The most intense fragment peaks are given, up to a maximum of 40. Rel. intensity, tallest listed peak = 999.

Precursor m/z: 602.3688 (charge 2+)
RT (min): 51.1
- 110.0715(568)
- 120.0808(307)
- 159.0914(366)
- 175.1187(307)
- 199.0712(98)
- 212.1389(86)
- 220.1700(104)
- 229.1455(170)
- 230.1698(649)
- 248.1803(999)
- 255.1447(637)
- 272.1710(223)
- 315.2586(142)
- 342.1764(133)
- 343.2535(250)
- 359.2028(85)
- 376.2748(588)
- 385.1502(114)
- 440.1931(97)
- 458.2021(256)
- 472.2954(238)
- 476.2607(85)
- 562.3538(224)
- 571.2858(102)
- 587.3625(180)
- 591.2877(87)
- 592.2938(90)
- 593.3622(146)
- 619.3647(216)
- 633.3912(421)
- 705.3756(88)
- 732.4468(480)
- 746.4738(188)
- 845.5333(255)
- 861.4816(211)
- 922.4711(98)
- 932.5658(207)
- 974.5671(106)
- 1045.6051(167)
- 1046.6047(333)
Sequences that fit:
1. [+229.1629]-LEFLLSPR [very high]
Mods: a TMT 6/10/11-plex tag on the N-terminus | Mass error: +0.4 ppm | Matched intensity: 44% | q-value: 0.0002 | Measured neutral mass: 1202.723 Da
Peak annotations:
y1	175.1187
y2	272.1710
y3	359.2028
y7	861.4816
b1	343.2535
b2	472.2954
b3	619.3647
b4	732.4468
b5	845.5333
b6	932.5658
y2-17	255.1447
y3-17	342.1764
a1	315.2586
parent-18^2+	593.3622
imm. F	120.0808
tag ion	230.1698

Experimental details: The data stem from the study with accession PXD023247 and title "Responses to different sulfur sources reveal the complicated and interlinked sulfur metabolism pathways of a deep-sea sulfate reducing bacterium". Species: Oceanidesulfovibrio marinus. Experimental condition: run type: fraction series; strain: CS1; material: cells. Proteolytic enzyme: trypsin. Instrument used: Q Exactive Plus. Fragmentation used: HCD.